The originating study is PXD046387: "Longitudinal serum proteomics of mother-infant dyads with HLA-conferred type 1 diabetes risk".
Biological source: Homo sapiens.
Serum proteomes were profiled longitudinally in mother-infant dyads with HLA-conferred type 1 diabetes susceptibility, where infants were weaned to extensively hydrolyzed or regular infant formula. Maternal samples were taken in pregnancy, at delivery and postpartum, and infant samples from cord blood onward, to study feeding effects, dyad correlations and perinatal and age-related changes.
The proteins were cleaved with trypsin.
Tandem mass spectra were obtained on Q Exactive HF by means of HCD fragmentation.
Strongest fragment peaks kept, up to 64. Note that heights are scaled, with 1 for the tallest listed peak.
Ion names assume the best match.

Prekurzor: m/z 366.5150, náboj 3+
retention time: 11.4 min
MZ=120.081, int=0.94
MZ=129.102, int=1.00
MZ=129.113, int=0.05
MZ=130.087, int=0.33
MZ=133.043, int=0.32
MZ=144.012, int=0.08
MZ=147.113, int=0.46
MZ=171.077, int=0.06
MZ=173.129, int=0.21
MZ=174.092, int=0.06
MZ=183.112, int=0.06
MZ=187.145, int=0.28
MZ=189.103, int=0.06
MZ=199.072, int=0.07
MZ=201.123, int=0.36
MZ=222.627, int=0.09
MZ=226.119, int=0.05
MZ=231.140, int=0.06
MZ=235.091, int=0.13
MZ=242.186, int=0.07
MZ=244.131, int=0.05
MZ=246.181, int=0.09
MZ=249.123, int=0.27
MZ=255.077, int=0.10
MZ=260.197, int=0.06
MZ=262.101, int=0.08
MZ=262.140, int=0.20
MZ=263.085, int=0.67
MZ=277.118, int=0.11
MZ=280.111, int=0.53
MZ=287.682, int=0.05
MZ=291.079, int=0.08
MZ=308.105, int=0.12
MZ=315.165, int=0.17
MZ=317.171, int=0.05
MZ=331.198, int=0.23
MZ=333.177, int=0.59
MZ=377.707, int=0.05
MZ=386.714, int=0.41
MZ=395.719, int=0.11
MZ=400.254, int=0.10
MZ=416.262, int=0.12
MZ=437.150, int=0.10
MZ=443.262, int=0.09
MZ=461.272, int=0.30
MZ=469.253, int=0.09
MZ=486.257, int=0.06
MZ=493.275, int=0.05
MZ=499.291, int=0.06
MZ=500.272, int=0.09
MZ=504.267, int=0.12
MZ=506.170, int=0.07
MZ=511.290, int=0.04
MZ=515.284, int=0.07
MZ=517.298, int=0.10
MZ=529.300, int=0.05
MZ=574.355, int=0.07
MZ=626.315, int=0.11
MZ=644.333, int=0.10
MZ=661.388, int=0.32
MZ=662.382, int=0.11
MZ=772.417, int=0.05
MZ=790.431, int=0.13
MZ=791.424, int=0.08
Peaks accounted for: {"147.11": "y1", "262.14": "y2", "333.18": "y3", "461.27": "y4", "231.14": "y4++", "574.36": "y5", "287.68": "y5++", "661.39": "y6", "331.20": "y6++", "790.43": "y7", "395.72": "y7++", "469.25": "y8++", "308.11": "b2", "437.15": "b3", "129.10": "y1-H2O", "130.09": "y1-NH3", "244.13": "y2-H2O", "315.17": "y3-H2O", "443.26": "y4-H2O", "222.63": "y4-NH3++", "772.42": "y7-H2O", "386.71": "y7-H2O++", "506.17": "b4-H2O", "133.04": "a1", "280.11": "a2", "173.13": "int(SL-CO)", "183.11": "int(SL-H2O)", "201.12": "int(SL)", "242.19": "int(LK)", "249.12": "int(FE-CO)", "277.12": "int(FE)", "400.25": "int(SLKA)", "120.08": "imm(F)"}
Sequences that fit:
1) C[Carbamidomethyl]FESLKADK (prob. 99%)
Modifications: carbamidomethylation on C1
Elemental formula: C47H76N12O16S
Matched intensity: 72%
Protein match: Afamin (AFM, P43652)
Species: Homo sapiens
Precursor neutral mass: 1096.523 Da